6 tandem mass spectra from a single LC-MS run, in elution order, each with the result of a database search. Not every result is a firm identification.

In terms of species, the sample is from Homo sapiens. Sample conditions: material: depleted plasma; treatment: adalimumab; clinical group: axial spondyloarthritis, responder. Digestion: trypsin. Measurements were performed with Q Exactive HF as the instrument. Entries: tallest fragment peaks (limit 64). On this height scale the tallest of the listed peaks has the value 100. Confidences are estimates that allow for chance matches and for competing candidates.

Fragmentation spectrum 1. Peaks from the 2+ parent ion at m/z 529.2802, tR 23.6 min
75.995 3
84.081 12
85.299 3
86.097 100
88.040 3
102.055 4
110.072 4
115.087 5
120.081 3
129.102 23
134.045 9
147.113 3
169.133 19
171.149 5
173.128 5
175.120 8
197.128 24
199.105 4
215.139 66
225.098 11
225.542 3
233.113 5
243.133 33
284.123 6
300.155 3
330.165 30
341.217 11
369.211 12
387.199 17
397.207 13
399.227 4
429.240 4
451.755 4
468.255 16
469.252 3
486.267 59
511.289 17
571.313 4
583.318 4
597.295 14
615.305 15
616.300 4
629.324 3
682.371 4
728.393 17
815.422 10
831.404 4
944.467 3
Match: IEGSNKVPVD - firm, 99%
Matched peaks: y1 = 134.05 | y2 = 233.11 | y3 = 330.17 | y4 = 429.24 | y8 = 815.42 | y9 = 944.47 | b2 = 243.13 | b3 = 300.16 | b6 = 629.32 | b7 = 728.39 | a2 = 215.14 | internal VP-CO = 169.13 | internal VP = 197.13 | internal GSNK = 387.20 | imm K-NH3 = 84.08 | imm L/I = 86.10 | imm D = 88.04 | imm E = 102.06

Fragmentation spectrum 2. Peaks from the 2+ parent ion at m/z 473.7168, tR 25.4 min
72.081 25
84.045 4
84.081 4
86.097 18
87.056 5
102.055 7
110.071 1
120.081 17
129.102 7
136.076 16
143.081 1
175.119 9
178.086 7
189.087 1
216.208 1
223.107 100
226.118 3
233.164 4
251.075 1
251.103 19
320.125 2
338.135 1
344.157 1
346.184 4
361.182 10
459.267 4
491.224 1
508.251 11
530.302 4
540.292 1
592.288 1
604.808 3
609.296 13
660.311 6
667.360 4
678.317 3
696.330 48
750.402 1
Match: SYSTFGER - firm, 99%
Matched peaks: y1 = 175.12 | y3 = 361.18 | y4 = 508.25 | y5 = 609.30 | y6 = 696.33 | b2 = 251.10 | b3 = 338.14 | y3-NH3 = 344.16 | y4-NH3 = 491.22 | y6-H2O = 678.32 | b3-H2O = 320.13 | a2 = 223.11 | internal ST = 189.09 | imm E-H2O = 84.05 | imm E = 102.06 | imm F = 120.08 | imm Y = 136.08

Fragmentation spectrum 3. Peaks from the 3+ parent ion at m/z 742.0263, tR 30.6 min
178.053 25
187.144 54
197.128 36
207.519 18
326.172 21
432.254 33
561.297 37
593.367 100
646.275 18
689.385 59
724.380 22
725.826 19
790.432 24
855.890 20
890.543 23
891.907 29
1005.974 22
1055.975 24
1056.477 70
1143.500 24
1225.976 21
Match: ITEVALM[Oxidation]GHLSC[Trioxidation]DTKEERK - good, 85%
Matched peaks: y3 = 432.25 | y4 = 561.30 | y5 = 689.39 | y6 = 790.43 | y8 = 1056.48 | y9 = 1143.50 | y12^2 = 725.83 | y14^2 = 855.89 | y18^2 = 1055.98 | b2-H2O = 197.13 | b3-H2O = 326.17 | a2 = 187.14

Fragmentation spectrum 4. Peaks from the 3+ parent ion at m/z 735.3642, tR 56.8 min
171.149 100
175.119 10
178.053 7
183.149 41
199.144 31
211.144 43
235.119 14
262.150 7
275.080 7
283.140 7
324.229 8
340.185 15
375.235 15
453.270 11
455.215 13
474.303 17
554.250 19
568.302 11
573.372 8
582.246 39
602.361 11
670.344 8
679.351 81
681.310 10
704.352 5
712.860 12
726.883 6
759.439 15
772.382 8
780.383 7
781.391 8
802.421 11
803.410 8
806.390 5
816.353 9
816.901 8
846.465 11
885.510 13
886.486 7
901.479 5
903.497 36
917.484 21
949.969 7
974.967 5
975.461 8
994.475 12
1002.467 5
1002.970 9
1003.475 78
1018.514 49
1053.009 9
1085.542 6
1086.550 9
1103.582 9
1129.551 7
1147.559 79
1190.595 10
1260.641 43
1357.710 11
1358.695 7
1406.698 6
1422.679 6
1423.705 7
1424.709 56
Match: VVGGC[Carbamidomethyl]VAHPHSWPW[Dioxidation]QVSLR - good, 85%; else VVGGC[Carbamidomethyl]VAHPHSW[Dioxidation]PWQVSLR - speculative, 5%
Matched peaks, assuming the first: y1 = 175.12 | y3 = 375.24 | y4 = 474.30 | y5 = 602.36 | y7 = 917.48 | y9 = 1190.60 | y11 = 1424.71 | y11^2 = 712.86 | y12^2 = 781.39 | y13^2 = 816.90 | y16^2 = 974.97 | y17^2 = 1003.48 | y18^2 = 1053.01 | b2 = 199.14 | b8 = 780.38 | y6-H2O = 802.42 | y6-NH3 = 803.41 | y11-H2O = 1406.70 | y12-H2O^2 = 772.38 | y17-H2O^2 = 994.48 | a2 = 171.15 | internal HP = 235.12 | internal GGC[Carbamidomethyl] = 275.08 | y16^2 M+1 = 975.46

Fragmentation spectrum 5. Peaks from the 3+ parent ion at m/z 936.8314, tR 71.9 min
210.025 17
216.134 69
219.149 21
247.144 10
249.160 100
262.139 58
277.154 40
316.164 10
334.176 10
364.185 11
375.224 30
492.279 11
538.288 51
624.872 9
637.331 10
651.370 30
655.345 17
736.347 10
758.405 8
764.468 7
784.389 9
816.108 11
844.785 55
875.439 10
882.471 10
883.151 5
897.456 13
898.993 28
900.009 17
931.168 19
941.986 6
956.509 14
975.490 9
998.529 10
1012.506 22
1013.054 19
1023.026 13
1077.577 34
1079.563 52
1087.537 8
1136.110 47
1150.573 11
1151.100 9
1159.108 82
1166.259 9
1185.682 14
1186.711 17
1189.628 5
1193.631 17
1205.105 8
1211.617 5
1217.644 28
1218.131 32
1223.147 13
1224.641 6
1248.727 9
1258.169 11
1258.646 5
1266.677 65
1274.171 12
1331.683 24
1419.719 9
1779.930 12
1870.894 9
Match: no reliable match

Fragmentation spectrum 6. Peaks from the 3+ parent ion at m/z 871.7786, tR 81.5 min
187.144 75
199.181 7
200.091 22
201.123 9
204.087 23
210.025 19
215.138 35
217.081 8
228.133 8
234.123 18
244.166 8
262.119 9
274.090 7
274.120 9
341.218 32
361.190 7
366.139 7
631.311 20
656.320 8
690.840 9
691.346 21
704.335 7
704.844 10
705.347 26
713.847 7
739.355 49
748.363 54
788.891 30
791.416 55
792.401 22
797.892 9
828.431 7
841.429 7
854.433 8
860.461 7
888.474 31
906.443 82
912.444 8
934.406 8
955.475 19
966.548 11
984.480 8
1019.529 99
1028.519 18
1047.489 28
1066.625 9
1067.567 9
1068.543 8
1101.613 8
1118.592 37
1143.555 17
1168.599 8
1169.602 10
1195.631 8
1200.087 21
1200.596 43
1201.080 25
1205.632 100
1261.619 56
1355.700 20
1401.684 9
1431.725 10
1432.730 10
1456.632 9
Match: TILDDLRAED[Dehydrated]HFSVIDFNQNIR - speculative, 20%; else TILDDLRAE[Dehydrated]DHFSVIDFNQNIR - speculative, 15%
Matched peaks, assuming the first: y6 = 791.42 | y7 = 906.44 | y8 = 1019.53 | y9 = 1118.59 | y10 = 1205.63 | y17^2 = 1028.52 | y19^2 = 1143.56 | y20^2 = 1200.09 | b2 = 215.14 | b11 = 1261.62 | b11^2 = 631.31 | b12^2 = 704.84 | b13^2 = 748.36 | b14^2 = 797.89 | b15^2 = 854.43 | b13-H2O^2 = 739.36 | b14-H2O^2 = 788.89 | a2 = 187.14 | internal NI = 228.13 | internal FN-CO = 234.12 | internal FN = 262.12 | y20^2 M+1 = 1200.60